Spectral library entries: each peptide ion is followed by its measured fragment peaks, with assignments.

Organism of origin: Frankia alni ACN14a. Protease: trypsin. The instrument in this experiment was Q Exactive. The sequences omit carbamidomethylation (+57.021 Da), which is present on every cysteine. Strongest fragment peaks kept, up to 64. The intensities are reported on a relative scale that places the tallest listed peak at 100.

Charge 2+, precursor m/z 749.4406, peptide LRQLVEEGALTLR
(110.07 24)
(120.08 13)
(129.10 26)
(136.08 12)
(141.10 17)
(155.08 11)
(158.09 12) y1-NH3
(159.08 21)
(169.10 16)
(175.12 100) y1
(185.17 11)
(187.07 37)
(201.12 12)
(210.03 11)
(213.09 11)
(223.16 12)
(251.15 19)
(253.17 27) b2-NH3
(270.19 17) b2
(274.19 22)
(315.13 55)
(319.17 25)
(381.23 17) b3-NH3
(414.20 14)
(428.75 21)
(502.30 19)
(528.31 18)
(557.26 10)
(559.32 15)
(601.37 18)
(630.40 25) y6
(684.39 11) y12-NH3^2
(727.43 13)
(731.92 11)
(732.42 11)
(739.45 11) b6
(740.45 23) precursor-H2O^2
(740.94 16) precursor-NH3^2
(755.42 11)
(759.44 36) y7
(791.36 11)
(842.45 20)
(856.49 59)
(862.39 31)
(868.49 17) b7
(888.48 25) y8
(913.51 50)
(938.46 11)
(961.46 26)
(984.55 28)
(987.55 21) y9
(996.57 13) b9
(1009.46 11)
(1100.64 12) y10
(1109.64 10) b10
(1170.62 16)
(1210.70 11) b11
(1211.68 12) y11-NH3
(1214.62 13)
(1228.69 23) y11
(1229.71 13)
(1253.65 12)
(1323.77 14) b12
(1329.64 10)
Confidence in the match: 99%

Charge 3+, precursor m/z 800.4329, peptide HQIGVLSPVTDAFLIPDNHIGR
(169.13 5) internal PV-CO
(175.12 12) y1
(197.13 5) internal PV
(201.12 4) internal LS
(217.08 4) internal TD
(227.10 5)
(228.13 5)
(232.14 4) y2
(249.10 4) b2-NH3
(266.12 8) b2
(280.16 4)
(288.12 4) internal TDA
(312.18 7)
(338.18 4)
(341.15 9)
(345.22 6) y3
(395.19 4)
(404.71 19) y7^2
(407.73 5) b8-H2O^2
(413.20 13) internal PVTD
(454.23 5)
(457.25 5)
(461.25 4) y8^2
(466.28 5) b9^2
(484.24 4) internal PVTDA
(496.77 7)
(497.27 8)
(535.30 10) b5
(565.30 6) b11-H2O^2
(572.36 4)
(574.31 7) b11^2
(596.33 21) y5
(609.83 12) b12^2
(648.38 15) b6
(670.39 10)
(687.36 12)
(710.40 5)
(711.35 5) y6
(717.40 13) b7-H2O
(735.41 28) b7
(742.88 4)
(757.42 20)
(791.38 6) y7-NH3
(808.41 100) y7
(875.97 7)
(910.48 5)
(911.49 5)
(920.48 22)
(921.49 32) y8
(925.52 5)
(931.54 10) b9
(940.00 12)
(1033.56 7)
(1034.57 19) y9
(1088.57 4)
(1112.61 5)
(1147.61 15) b11
(1181.65 11) y10
(1218.65 16) b12
(1252.69 4)
(1365.72 9) b13
(1373.71 8)
(1468.77 5) y13
(1478.80 5) b14
Confidence in the match: 99%